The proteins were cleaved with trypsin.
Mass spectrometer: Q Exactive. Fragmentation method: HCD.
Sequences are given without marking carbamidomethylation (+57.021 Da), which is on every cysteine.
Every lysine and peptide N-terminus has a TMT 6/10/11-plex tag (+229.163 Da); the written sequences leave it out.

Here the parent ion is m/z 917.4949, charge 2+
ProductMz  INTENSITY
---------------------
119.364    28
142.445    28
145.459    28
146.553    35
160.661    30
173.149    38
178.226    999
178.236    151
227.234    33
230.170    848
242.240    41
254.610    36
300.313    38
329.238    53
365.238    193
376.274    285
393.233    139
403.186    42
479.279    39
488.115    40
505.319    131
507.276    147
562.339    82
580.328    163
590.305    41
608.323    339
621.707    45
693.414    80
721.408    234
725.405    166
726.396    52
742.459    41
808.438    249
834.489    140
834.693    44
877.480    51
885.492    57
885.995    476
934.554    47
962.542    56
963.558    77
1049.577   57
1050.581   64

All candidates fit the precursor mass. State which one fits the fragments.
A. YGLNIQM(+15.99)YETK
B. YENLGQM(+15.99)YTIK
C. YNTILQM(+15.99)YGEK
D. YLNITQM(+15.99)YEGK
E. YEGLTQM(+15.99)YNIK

The peptide is YNTILQM(+15.99)YGEK (C). Matched b and y ions per candidate: 2 for A, 2 for B, 10 for C, 6 for D and 2 for E.

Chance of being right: 0.99
Ions assigned: [(230.170, "intact tag"), (365.238, "a1"), (376.274, "y1"), (393.233, "b1"), (479.279, "a2"), (505.319, "y2"), (507.276, "b2"), (562.339, "y3"), (580.328, "a3"), (590.305, "b3-18"), (608.323, "b3"), (693.414, "a4"), (721.408, "b4"), (725.405, "y4"), (808.438, "y5-64"), (834.489, "b5"), (885.492, "precursor-64^2"), (934.554, "a6"), (962.542, "b6"), (1049.577, "y7-64"), (1050.581, "y7-64 M+1")]